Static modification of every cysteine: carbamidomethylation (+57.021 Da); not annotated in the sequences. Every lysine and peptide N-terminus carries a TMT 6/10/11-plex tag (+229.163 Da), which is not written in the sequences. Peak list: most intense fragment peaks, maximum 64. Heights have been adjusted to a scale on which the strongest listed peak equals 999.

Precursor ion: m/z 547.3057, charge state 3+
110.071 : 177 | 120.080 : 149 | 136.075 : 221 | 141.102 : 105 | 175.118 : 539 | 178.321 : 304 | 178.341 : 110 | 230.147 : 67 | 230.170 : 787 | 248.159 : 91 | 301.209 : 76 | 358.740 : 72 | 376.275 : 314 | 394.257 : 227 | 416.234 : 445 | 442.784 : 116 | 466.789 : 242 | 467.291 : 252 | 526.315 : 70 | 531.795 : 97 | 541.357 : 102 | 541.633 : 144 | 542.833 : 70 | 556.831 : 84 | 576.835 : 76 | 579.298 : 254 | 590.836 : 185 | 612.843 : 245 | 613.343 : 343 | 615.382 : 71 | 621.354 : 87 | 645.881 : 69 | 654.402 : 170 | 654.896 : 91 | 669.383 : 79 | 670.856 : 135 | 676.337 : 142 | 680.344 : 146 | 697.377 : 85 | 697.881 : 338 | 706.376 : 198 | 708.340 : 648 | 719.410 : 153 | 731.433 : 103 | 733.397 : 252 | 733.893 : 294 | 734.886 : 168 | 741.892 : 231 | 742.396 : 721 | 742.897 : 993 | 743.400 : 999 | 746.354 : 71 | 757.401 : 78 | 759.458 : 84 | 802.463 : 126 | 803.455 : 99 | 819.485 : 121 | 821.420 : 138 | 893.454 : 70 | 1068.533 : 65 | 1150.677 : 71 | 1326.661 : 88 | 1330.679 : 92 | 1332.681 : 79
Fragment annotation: [(175.12, "y1"), (819.49, "y5"), (466.79, "y6^2"), (612.84, "y8^2"), (301.21, "b1"), (416.23, "b2"), (579.30, "b3"), (708.34, "b4"), (821.42, "b5"), (733.40, "b9^2"), (731.43, "y4-NH3"), (802.46, "y5-NH3"), (680.34, "a4"), (541.63, "parent-NH3^3"), (136.08, "imm(Y)"), (230.17, "cleaved tag"), (467.29, "y6^2 iso1"), (613.34, "y8^2 iso1"), (733.89, "b9^2 iso1")]
Likeliest peptide: ADYEIASKER
Confidence: 99%
Modified residues: only the fixed ones; Elemental formula: C66[13C]8H120N16[15N]2O23; Bonds covered: 6 of 9; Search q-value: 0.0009; Protein: Putative RNA-binding protein Luc7-like 1 (LUC7L, Q9NQ29); Order taken from the database: A6-E9

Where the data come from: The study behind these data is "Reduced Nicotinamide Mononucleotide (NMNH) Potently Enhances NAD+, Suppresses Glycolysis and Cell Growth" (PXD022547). The sample derives from Homo sapiens. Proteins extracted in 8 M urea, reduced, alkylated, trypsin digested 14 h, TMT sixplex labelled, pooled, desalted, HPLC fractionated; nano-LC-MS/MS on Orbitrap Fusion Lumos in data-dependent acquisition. Sample details: material: cultured cells. The enzyme used for digestion was trypsin. The spectra come from Orbitrap Fusion Lumos, and fragmentation was by HCD.